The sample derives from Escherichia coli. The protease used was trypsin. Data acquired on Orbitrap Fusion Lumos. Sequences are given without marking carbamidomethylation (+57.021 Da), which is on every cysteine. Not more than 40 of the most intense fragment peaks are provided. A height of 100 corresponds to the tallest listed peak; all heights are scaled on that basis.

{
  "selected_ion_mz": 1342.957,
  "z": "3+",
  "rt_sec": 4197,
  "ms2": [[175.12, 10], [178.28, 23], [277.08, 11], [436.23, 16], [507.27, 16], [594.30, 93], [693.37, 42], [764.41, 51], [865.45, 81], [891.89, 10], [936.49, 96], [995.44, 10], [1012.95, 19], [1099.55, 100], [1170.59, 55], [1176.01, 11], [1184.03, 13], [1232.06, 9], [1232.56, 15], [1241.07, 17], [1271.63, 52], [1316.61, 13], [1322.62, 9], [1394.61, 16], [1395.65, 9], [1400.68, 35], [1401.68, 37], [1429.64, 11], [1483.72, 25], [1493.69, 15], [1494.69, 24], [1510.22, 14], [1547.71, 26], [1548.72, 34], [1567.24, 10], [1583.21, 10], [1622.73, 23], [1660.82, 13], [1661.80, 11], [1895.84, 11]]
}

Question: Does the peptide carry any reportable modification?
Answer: Yes, the peptide has oxidation on M22.

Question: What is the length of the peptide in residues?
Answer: 35 residues long.

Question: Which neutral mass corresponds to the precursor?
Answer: 4025.849 Da, calculated as (m/z − 1.00728) × 3.

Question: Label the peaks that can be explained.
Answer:
y1 175.12
y3 436.23
y4 507.27
y5 594.30
y6 693.37
y7 764.41
y8 865.45
y9 936.49
y10 1099.55
y11 1170.59
y12 1271.63
y13 1400.68
y14 1547.71
b12 1394.61
b13 1493.69
b14 1622.73
b15++ 891.89
b16 1895.84
b17++ 1012.95
b20++ 1184.03
y14-CH4SO 1483.72
b21-NH3++ 1232.06
internal M(+15.99)E 277.08
b21-NH3++ isotope 1232.56
y13 isotope 1401.68
b13 isotope 1494.69
y14 isotope 1548.72

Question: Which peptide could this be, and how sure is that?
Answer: {"LDDTSSEFNTQRVECLELDNLM(+15.99)ETAYATAVSANFR": "very high"}

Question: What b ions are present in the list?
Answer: b12, b13, b14, b15, b16, b17 and b20.